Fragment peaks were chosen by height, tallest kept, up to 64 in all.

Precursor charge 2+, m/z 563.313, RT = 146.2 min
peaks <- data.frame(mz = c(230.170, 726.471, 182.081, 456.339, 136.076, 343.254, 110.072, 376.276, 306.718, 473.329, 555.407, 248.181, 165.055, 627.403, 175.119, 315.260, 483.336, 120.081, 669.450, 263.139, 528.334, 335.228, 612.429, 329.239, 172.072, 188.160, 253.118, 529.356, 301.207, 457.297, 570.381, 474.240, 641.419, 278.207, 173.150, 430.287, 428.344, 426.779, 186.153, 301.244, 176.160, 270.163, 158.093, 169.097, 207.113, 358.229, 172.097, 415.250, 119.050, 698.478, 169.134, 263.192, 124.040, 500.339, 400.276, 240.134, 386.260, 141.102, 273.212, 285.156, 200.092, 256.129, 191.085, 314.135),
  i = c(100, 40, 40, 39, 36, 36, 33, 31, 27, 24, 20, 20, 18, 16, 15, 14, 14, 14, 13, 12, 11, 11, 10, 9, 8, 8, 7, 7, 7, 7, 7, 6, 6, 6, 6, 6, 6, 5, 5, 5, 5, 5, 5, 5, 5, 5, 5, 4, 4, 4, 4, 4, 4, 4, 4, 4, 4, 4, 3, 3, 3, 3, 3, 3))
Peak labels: y1 at 182.081, y2 at 253.118, b1 at 343.254, b2 at 456.339, b3 at 555.407, b4 at 612.429, b5 at 669.450, b6 at 726.471, a1 at 315.260, a2 at 428.344, a6 at 698.478, int(GGG) at 172.072, imm(Y) at 136.076, tag ion at 230.170
Candidate: (+229.16)-LIVGGGM(+15.99)AY
Chance of being right: 99%
Molecular formula: C48[13C]4H85N10[15N]O14S | Matched intensity: 47% | Backbone bonds with an ion: 8 of 8 | Residues the ladder does not order: none

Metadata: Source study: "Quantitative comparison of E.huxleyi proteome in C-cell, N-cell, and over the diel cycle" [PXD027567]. Species of origin: Emiliania huxleyi. Digestion was done with trypsin. MS2 spectra: HCD, acquired on Q Exactive HF.